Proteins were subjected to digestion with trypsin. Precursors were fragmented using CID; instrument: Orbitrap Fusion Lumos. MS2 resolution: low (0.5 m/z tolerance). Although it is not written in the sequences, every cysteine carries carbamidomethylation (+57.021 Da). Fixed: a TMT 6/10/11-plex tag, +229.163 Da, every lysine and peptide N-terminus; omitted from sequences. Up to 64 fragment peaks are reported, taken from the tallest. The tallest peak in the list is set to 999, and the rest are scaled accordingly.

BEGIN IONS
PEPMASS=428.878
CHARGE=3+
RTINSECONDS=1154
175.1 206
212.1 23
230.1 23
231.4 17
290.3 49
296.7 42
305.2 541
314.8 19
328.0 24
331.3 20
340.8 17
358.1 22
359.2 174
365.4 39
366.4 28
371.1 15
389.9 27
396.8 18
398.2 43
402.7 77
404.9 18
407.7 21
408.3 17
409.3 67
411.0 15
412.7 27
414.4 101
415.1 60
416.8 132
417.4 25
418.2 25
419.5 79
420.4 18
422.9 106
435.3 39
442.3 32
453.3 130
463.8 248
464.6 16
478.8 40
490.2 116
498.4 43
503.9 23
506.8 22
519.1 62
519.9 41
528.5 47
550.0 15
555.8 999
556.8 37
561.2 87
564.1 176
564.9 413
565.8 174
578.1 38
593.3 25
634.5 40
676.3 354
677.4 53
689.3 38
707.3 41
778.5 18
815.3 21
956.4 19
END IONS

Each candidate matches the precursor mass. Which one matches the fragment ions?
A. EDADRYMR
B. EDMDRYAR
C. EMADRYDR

Choice C, EMADRYDR. Count of matched b and y ions: 7 for A, 8 for B and 13 for C.

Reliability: 99%
Annotated peaks: y1 (175.1), y3 (453.3), y4^2 (305.2), y6^2 (398.2), y7^2 (463.8), b1 (359.2), b2 (490.2), b3 (561.2), b4 (676.3), b5^2 (416.8), b6^2 (498.4), b7^2 (555.8), y5-NH3 (707.3), p-H2O^3 (422.9), b4 M+1 (677.4)